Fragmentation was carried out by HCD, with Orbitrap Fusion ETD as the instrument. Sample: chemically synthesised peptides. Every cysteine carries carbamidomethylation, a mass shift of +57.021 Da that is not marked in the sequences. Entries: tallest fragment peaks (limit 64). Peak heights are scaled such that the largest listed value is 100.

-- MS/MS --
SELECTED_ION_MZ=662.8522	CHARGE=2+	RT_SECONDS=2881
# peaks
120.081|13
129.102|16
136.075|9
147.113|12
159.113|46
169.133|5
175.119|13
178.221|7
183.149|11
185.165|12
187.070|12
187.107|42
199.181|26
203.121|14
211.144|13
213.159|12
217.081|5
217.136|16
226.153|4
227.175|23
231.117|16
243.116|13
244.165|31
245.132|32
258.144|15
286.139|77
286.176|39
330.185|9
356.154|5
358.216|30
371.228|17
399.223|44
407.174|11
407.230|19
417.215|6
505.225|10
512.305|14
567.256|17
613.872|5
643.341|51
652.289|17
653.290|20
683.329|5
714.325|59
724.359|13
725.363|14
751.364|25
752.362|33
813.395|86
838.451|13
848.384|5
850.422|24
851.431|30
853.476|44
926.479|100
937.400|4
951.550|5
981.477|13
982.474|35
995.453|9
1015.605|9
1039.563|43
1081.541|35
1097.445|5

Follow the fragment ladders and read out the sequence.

The precursor's neutral mass is 1323.690 Da, given m/z 662.8522 and charge 2+.

y-ion ladder, read starting at the C-terminus, from H2O plus a proton (19.018):
y1 147.113: +128.095 = K
y2 244.165: +97.052 = P
y3 407.230: +163.065 = Y
y4 567.256: +160.026 = C(+57.02)
y5 714.325: +147.069 = F
y6 813.395: +99.070 = V
y7 926.479: +113.084 = L/I
y8 1039.563: +113.084 = L/I
From the end of the y ladder to the whole peptide (MH+): 285.13 = a gap that fits E + R, or V + W (order open)

Stepping through the b ions from the N-terminus, beginning from a proton (1.007):
b(n) 187.070: +186.063 = a gap that fits W, or A + D, or E + G (order open)
b(n) 286.139: +99.069 = V
b(n) 399.223: +113.084 = L/I
b(n) 512.305: +113.082 = L/I
b(n) 1081.541: +569.236 = a gap (residues unknown)
Final b -> MH+ less water: 225.15 = a gap that fits K + P (order open)

The steps fix (186.063 Da)VLLVFCYPK, where a mass stands for residues that they leave open. Mass does not tell L from I, so L stands for either.

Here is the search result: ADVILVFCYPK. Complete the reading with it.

186.063: AD, 186.064 by calculation
Peptide mass: 1323.690 Da (calculated).

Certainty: firm
Fragment assignments: y1 = 147.113, y2 = 244.165, y3 = 407.230, y4 = 567.256, y5 = 714.325, y6 = 813.395, y7 = 926.479, y8 = 1039.563, b2 = 187.070, b3 = 286.139, b4 = 399.223, b5 = 512.305, b9 = 1081.541, y1-H2O = 129.102, y2-H2O = 226.153, a3 = 258.144, a4 = 371.228, internal VI-CO = 185.165, internal IL-CO = 199.181, internal VI = 213.159, internal IL = 227.175, internal VFC = 407.174, F immonium = 120.081, Y immonium = 136.075